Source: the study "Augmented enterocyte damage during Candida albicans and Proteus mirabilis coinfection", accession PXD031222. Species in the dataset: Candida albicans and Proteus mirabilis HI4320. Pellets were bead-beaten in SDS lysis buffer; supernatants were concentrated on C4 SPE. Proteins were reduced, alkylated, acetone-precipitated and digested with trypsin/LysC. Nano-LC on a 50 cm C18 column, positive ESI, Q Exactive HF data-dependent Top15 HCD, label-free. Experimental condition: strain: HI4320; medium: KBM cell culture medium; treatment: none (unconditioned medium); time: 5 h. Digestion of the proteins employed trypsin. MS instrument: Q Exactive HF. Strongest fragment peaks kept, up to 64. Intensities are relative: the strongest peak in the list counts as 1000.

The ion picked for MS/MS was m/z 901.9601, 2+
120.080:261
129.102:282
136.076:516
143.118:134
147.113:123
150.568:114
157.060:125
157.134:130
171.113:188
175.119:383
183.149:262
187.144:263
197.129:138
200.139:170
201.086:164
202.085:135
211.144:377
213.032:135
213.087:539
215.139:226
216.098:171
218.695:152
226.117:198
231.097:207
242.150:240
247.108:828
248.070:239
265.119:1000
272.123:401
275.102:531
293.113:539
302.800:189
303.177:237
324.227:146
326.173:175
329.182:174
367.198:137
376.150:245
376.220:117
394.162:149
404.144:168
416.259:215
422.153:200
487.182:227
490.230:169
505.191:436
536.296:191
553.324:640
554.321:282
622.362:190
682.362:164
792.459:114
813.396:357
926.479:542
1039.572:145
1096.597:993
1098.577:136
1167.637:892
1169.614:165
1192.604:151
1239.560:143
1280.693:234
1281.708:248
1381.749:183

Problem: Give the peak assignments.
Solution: 136.076 imm. Y, 143.118 int(GL-CO), 171.113 int(GL), 175.119 y_1, 187.144 int(TL-CO), 197.129 int(TL-H2O), 213.087 int(ET-H2O), 215.139 int(TL), 231.097 int(ET), 242.150 int(LQ), 265.119 a_2, 275.102 b_2-H2O, 293.113 b_2, 303.177 y_2, 394.162 a_3, 404.144 b_3-H2O, 416.259 y_3, 422.153 b_3, 505.191 b_4-H2O, 536.296 y_4-NH3, 553.324 y_4, 682.362 y_5, 813.396 y_6, 926.479 y_7, 1039.572 y_8, 1096.597 y_9, 1167.637 y_10, 1280.693 y_11, 1281.708 y_11 M+1, 1381.749 y_12

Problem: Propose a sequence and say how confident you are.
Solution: EYETLAGLLMEHLQR
Est. probability: 0.99
Close rivals: none

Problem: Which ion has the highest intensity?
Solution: m/z 265.119 is identified as a_2, representing the first 2 residues (EY), charge 1+, minus CO.

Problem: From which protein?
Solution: Probable transporter (PMI0653, B4ESZ2, Proteus mirabilis), residues 468 to 482.

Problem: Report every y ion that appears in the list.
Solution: y1, y2, y3, y4, y5, y6, y7, y8, y9, y10, y11 and y12.

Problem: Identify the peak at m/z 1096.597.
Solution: m/z 1096.597 is assigned as y_9, that is, the last 9 residues (GLLMEHLQR), charge 1+.